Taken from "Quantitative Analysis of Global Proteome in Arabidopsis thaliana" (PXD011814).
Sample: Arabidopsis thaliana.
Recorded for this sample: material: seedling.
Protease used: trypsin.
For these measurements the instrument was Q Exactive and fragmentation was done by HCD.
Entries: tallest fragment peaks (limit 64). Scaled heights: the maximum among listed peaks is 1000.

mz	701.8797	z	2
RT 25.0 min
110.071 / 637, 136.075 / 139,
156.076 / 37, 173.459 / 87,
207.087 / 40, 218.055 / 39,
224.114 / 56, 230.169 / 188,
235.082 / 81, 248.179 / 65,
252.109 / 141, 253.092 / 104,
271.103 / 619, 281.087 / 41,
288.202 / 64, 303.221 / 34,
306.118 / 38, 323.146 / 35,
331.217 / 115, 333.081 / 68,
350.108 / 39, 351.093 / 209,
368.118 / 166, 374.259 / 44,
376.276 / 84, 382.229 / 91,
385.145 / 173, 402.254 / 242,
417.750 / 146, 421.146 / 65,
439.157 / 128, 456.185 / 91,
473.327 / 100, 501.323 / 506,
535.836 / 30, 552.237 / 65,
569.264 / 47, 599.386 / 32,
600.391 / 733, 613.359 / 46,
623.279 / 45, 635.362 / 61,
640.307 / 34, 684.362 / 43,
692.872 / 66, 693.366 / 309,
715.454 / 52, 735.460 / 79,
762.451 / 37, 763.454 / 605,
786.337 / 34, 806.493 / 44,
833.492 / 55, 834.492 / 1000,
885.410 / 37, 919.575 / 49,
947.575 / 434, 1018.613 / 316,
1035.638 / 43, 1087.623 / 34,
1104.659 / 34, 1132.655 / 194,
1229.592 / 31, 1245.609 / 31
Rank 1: (+229.16)-TAVVYALANHD - very strong, 99%
Modifications: a TMT 6/10/11-plex tag on the N-terminus | Precursor mass error: -0.5 ppm | Intensity explained: 83% | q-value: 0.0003 | Observed mass: 1401.745 Da | Residues whose order the peaks leave open: none
Labelled peaks:
110.071 / 637 "Imm-H", 136.075 / 139 "Imm-Y",
156.076 / 37 "?", 173.459 / 87 "?",
207.087 / 40 "?", 218.055 / 39 "?",
224.114 / 56 "internal-NH-CO", 230.169 / 188 "cleaved tag",
235.082 / 81 "?", 248.179 / 65 "?",
252.109 / 141 "internal-NH", 253.092 / 104 "y2-H2O",
271.103 / 619 "y2", 281.087 / 41 "?",
288.202 / 64 "?", 303.221 / 34 "a1",
306.118 / 38 "?", 323.146 / 35 "internal-ANH",
331.217 / 115 "b1", 333.081 / 68 "?",
350.108 / 39 "?", 351.093 / 209 "?",
368.118 / 166 "y3-NH3", 374.259 / 44 "a2",
376.276 / 84 "?", 382.229 / 91 "?",
385.145 / 173 "y3", 402.254 / 242 "b2",
417.750 / 146 "?", 421.146 / 65 "?",
439.157 / 128 "y4-NH3", 456.185 / 91 "y4",
473.327 / 100 "a3", 501.323 / 506 "b3",
535.836 / 30 "?", 552.237 / 65 "y5-NH3",
569.264 / 47 "y5", 599.386 / 32 "?",
600.391 / 733 "b4", 613.359 / 46 "?",
623.279 / 45 "y6-NH3", 635.362 / 61 "b10²⁺",
640.307 / 34 "y6", 684.362 / 43 "?",
692.872 / 66 "precursor-H2O²⁺", 693.366 / 309 "precursor-NH3²⁺",
715.454 / 52 "?", 735.460 / 79 "a5",
762.451 / 37 "?", 763.454 / 605 "b5",
786.337 / 34 "y7-NH3", 806.493 / 44 "a6",
833.492 / 55 "?", 834.492 / 1000 "b6",
885.410 / 37 "y8-NH3", 919.575 / 49 "a7",
947.575 / 434 "b7", 1018.613 / 316 "b8",
1035.638 / 43 "?", 1087.623 / 34 "?",
1104.659 / 34 "a9", 1132.655 / 194 "b9",
1229.592 / 31 "?", 1245.609 / 31 "?"